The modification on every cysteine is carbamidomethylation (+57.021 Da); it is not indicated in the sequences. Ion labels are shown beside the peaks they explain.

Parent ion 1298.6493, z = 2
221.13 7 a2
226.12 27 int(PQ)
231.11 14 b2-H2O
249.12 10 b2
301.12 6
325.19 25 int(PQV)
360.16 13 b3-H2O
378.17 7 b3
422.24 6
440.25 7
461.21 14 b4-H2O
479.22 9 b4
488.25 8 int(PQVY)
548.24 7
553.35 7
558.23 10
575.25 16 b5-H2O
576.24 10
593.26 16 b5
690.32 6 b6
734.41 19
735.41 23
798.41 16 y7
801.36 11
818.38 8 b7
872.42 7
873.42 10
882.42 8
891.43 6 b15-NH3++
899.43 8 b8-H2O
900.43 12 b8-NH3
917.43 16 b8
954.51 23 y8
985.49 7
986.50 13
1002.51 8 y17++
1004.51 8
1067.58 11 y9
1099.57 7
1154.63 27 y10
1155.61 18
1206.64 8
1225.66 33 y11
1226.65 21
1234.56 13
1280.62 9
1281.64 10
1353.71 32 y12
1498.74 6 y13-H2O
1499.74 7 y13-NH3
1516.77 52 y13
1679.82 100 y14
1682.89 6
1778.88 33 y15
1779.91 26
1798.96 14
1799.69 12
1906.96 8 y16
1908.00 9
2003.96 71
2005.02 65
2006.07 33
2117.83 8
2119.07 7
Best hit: FTETNPQVYYQASLRPYGVTVY
Match probability: 99%
Alternatives: -
Elemental formula: C121H174N28O36
Theoretical neutral mass: 2595.2646 Da
Error: +7.5 ppm
Share of listed intensity explained: 54%
Bond coverage: 14 of 21
Source protein: Low-density lipoprotein receptor-related protein 2 (LRP2, P98164)
Location: 630-651
Organism: Homo sapiens
Observed mass: 2595.284 Da

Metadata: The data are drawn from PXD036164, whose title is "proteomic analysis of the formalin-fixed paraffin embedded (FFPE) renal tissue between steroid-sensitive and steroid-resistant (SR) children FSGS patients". The analysed material came from Homo sapiens. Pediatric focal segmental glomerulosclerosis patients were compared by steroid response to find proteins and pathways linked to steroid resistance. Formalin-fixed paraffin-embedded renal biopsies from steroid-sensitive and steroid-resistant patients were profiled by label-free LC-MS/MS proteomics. The digesting enzyme was trypsin. Instrument = Q Exactive HF; fragmentation = HCD.